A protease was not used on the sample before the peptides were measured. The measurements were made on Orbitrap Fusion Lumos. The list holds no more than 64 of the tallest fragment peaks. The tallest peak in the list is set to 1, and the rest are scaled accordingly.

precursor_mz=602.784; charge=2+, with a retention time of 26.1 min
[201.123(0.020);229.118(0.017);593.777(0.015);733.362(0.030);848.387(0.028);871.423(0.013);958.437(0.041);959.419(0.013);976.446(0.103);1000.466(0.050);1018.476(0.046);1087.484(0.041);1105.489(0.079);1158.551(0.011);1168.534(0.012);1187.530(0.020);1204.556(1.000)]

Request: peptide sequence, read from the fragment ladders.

Precursor neutral mass is 1203.553 Da (m/z 602.784, charge state 2+).

y series from the C-terminal end, starting value H2O + H+ (19.018):
y ion 733.362: +714.344 = a gap of unknown composition
y ion 848.387: +115.025 = D
y ion 976.446: +128.059 = Q
y ion 1105.489: +129.043 = E
What is left from the last y ion to MH+: 99.07 = V

From the N-terminus, the b series, with one proton (1.007) as its origin:
b2 229.118: +228.111 = a gap, perhaps D + L/I, or E + V, or M + P
b ion 871.423: +642.305 = a gap of unknown composition
b ion 1000.466: +129.043 = E
Step from the last b ion to MH+ less water: 186.08 = W

The complement of y 733.362 lies 399.22 from b 871.423: a gap of unknown composition

From these steps alone: VEQD[399.22]EW.

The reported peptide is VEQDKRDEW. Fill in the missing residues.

KRD accounts for the 399.22 gap (calc. 399.223).
Its calculated mass is 1203.552 Da, and the precursor gives 1203.553.

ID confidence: confident
Marked peaks:
- a2, 201.123
- b2, 229.118
- precursor-H2O 2+, 593.777
- y5, 733.362
- y6, 848.387
- b7, 871.423
- y7-H2O, 958.437
- y7-NH3, 959.419
- y7, 976.446
- b8, 1000.466
- y8-H2O, 1087.484
- y8, 1105.489
- precursor, 1204.556